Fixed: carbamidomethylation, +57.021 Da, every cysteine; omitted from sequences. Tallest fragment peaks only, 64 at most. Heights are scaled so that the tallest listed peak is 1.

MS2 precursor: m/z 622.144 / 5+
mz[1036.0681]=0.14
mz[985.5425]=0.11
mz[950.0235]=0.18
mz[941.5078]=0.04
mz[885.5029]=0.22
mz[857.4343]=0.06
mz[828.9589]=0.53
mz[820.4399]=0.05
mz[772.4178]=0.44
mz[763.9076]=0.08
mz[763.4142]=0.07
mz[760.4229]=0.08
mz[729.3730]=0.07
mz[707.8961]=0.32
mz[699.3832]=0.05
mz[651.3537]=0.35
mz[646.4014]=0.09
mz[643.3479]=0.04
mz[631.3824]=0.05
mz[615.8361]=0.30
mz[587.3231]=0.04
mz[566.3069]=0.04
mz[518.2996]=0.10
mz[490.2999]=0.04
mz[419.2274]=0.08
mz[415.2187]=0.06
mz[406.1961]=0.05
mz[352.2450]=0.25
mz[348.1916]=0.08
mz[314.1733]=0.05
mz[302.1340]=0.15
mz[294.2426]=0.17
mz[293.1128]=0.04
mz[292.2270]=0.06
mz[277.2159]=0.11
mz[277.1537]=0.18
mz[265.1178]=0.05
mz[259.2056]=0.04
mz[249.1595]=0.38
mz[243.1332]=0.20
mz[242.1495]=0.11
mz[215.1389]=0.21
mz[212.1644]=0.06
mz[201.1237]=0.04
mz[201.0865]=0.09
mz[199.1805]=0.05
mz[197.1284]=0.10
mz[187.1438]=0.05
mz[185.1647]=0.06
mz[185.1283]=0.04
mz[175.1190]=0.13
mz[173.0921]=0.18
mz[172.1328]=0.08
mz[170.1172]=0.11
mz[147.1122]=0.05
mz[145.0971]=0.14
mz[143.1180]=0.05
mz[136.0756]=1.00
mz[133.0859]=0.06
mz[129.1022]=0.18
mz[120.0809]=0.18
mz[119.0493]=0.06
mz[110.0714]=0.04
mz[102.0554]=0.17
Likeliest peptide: YLAAVLEYLTAEILELAGNAARDNKKTR - 0.99
Calculated monoisotopic mass: 3105.6822 Da
Explained intensity: 79%
Cleavages seen: 18 of 27
Labelled peaks: 175.1190 y1+ +R; 646.4014 y5+; 587.3231 y10++; 615.8361 y11++ +G; 651.3537 y12++ +A; 707.8961 y13++ +L; 772.4178 y14++ +E; 828.9589 y15++ +L; 885.5029 y16++ +I; 950.0235 y17++ +E; 985.5425 y18++ +A; 1036.0681 y19++ +T; 277.1537 b2+ +YL; 348.1916 b3+ +A; 419.2274 b4+ +A; 518.2996 b5+ +V; 631.3824 b6+ +L; 760.4229 b7+ +E; 699.3832 y13-NH3++; 763.4142 y14-H2O++; 763.9076 y14-NH3++; 820.4399 y15-NH3++; 941.5078 y17-NH3++; 249.1595 a2+; 490.2999 a5+; 145.0971 int(TA-CO); 173.0921 int(TA); 185.1283 int(LA); 187.1438 int(LT-CO); 197.1284 int(LT-H2O); 201.0865 int(AE); 215.1389 int(LT); 242.1495 int(AAV); 243.1332 int(LE); 265.1178 int(EY-CO); 293.1128 int(EY); 302.1340 int(TAE); 314.1733 int(AEI); 406.1961 int(LEY); 415.2187 int(LTAE); 102.0554 E immonium; 136.0756 Y immonium

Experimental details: Material from Homo sapiens was analysed. Fragmented by HCD.